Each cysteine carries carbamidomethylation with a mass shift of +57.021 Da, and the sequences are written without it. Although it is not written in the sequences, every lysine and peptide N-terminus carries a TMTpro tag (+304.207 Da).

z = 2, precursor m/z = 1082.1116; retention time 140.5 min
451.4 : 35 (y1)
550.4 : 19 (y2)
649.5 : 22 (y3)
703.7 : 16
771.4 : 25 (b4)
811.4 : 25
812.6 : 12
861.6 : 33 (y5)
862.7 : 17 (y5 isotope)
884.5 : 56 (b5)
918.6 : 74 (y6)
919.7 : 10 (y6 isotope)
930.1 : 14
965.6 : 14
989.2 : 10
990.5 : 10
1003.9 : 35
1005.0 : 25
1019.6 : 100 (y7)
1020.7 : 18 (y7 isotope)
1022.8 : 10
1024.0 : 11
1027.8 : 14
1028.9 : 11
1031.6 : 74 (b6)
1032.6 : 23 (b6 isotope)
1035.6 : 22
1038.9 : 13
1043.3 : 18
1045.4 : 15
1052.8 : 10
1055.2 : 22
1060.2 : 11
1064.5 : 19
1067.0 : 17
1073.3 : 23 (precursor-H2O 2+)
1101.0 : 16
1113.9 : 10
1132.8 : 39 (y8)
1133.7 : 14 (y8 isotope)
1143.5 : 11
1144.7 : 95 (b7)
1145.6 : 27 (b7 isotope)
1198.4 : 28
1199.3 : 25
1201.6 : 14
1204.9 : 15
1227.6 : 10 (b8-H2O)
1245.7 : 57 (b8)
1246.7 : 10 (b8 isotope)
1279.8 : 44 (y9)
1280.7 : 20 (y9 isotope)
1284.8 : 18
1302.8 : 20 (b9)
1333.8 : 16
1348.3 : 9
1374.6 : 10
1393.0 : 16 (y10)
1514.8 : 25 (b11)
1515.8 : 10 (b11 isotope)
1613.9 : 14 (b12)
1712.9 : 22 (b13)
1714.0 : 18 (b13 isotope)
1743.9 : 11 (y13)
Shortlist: {"DTSYLFITGPDVVK": "very high, 99%"}
Molecular formula: C88[13C]14H161N17[15N]4O29 | Error: -1.6 ppm | Matched intensity: 65% | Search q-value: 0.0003 | Taxon: Homo sapiens | Stretches of unproven order: T2-Y4, P10-D11

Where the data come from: The biological material was derived from Homo sapiens. The sample: strain: HEK293A; material: cells; extract: streptavidin pulldown of biotinylated proteins; multiplexed conditions: Galphaq(Q209L)-TurboID, Galphaq(wild type)-TurboID, TurboID-CaaX control. Enzyme used for proteolysis: trypsin. Spectra from Orbitrap Fusion, fragmentation method CID. The fragment scans are low resolution (about ±0.5 m/z).